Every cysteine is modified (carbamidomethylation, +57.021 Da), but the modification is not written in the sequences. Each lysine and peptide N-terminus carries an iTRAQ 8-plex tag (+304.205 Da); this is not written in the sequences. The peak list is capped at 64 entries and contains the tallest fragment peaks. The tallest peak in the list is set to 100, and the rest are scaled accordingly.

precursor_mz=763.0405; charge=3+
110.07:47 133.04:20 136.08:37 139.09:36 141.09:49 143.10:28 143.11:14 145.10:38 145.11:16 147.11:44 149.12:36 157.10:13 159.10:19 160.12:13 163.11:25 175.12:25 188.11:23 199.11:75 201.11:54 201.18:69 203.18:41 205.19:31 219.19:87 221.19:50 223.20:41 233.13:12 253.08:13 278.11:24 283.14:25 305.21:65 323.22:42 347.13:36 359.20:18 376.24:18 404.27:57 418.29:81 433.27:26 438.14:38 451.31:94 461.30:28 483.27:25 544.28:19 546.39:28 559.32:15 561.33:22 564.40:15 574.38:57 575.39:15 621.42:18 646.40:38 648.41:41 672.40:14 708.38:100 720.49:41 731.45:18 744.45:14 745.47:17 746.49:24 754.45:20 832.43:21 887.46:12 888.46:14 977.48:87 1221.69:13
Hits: {"QQPDNSAGSEHCLSLPSR": 0.90}
Modifications: only the fixed ones
Precursor error: +1.4 ppm
Intensity explained: 10%
Bond coverage: 8 of 17
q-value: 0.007
Observed mass: 2286.100 Da
Assignments:
immonium H	110.07
b1	433.27
y1	175.12
b2	561.33
y7	832.43
immonium C(cam)	133.04
y3	359.20
y5	559.32
y6	672.40
b5	887.46

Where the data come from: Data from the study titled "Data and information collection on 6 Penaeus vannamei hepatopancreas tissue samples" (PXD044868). The material is from Penaeus vannamei. Sample details: material: hepatopancreas; treatment: white spot syndrome virus infection; time: 12 h post infection. The protease here was trypsin. Instrument of acquisition: Q Exactive HF.